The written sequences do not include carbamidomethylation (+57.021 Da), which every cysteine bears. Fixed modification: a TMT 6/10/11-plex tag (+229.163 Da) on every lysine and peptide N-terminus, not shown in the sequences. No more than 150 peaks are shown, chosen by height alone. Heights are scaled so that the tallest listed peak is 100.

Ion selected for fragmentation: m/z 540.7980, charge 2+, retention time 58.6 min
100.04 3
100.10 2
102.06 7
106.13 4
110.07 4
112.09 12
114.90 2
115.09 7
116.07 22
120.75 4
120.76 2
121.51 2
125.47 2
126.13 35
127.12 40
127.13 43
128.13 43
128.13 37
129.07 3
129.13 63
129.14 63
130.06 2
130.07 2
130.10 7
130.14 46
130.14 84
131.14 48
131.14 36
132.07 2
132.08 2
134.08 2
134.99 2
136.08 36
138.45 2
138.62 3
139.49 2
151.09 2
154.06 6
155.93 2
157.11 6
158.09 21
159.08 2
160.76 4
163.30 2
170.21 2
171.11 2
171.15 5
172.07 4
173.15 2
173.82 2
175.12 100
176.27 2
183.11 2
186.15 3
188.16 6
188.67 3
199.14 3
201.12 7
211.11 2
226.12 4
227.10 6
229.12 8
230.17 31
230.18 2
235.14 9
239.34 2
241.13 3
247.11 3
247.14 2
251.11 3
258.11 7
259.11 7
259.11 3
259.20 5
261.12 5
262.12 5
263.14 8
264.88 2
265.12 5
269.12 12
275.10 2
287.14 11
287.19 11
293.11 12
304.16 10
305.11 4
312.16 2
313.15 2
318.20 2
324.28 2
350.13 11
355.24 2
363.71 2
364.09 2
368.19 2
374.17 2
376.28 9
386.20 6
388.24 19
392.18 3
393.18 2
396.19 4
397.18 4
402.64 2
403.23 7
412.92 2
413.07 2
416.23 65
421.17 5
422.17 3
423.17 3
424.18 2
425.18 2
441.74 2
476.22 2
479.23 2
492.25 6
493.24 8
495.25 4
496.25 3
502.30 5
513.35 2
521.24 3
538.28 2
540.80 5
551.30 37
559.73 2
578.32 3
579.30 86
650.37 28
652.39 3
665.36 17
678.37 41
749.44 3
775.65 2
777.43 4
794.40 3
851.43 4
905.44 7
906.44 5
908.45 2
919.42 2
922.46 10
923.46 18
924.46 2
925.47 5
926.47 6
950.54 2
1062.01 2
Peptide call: GEYVVER
Certainty: 99%
Mods: only the fixed ones | Molecular formula: C45[13C]4H78N11[15N]O15 | Precursor mass error: +0.0 ppm | Bond coverage: 6 of 6 | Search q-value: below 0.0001 | Measured neutral mass: 1079.581 Da | Order taken from the database: none
Labelled peaks: 102.06 imm(E), 112.09 imm(R-NH3), 126.13 reporter, 127.12 reporter, 127.13 reporter, 128.13 reporter, 128.13 reporter, 129.13 reporter, 129.14 reporter, 130.14 reporter, 130.14 reporter, 131.14 reporter, 131.14 reporter, 136.08 imm(Y), 157.11 y1-H2O, 158.09 y1-NH3, 171.15 int(VV-CO), 175.12 y1, 199.14 int(VV), 201.12 int(VE-CO), 211.11 int(VE-H2O), 229.12 int(VE), 230.17 intact tag, 235.14 int(YV-CO), 259.20 a1, 263.14 int(YV), 265.12 int(EY-CO), 275.10 int(EY-H2O), 287.14 y2-NH3, 287.19 b1, 293.11 int(EY), 304.16 y2, 374.17 int(EYV-H2O), 386.20 y3-NH3, 388.24 a2, 392.18 int(EYV), 403.23 y3, 416.23 b2, 502.30 y4, 540.80 parent 2+, 551.30 a3, 579.30 b3, 650.37 a4, 665.36 y5, 678.37 b4, 749.44 a5, 777.43 b5, 794.40 y6

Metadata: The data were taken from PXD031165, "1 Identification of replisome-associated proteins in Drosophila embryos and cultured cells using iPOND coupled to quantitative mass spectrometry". Derived from Drosophila melanogaster. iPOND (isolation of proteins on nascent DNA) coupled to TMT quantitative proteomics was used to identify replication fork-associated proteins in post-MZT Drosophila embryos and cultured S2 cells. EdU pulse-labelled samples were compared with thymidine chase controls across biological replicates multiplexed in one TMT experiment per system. For digestion, trypsin was used. Fragmentation method: HCD.